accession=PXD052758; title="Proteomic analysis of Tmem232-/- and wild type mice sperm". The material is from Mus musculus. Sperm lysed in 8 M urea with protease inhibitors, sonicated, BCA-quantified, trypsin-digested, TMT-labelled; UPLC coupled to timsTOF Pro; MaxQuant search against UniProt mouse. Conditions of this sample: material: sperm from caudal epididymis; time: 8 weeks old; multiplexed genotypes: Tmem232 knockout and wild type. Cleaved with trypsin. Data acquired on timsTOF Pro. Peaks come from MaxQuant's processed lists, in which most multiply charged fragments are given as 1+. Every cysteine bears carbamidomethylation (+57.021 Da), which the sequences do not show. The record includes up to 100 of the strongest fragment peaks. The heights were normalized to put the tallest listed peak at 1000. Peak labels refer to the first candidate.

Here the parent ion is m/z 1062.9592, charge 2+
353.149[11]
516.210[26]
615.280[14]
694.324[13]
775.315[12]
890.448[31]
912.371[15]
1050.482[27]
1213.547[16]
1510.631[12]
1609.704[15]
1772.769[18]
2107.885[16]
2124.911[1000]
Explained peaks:
| m/z | ion |
|---|---|
| 353.149 | b2 |
| 516.210 | b3 |
| 615.280 | b4 |
| 694.324 | y6 |
| 775.315 | b5 |
| 890.448 | y8 |
| 912.371 | b6 |
| 1050.482 | y9 |
| 1213.547 | y10 |
| 1510.631 | y12 |
| 1609.704 | y13 |
| 1772.769 | y14 |
| 2124.911 | p |
Proposed peptide: [+26.0157]-YYYVCHYCPVGNYQGR
Match confidence: probable, 85%
Could also be: another sequence or form (unlikely, 15%)
PTMs: an acetaldehyde adduct on the N-terminus
Cleavages seen: 8 of 15
Protein: Cysteine-rich secretory protein 1 (Crisp1, Q03401)
Protein positions: 164-179
Neutral mass: 2123.904 Da
Residues whose order the peaks leave open: Y1-Y2, P9-V10, G11-R16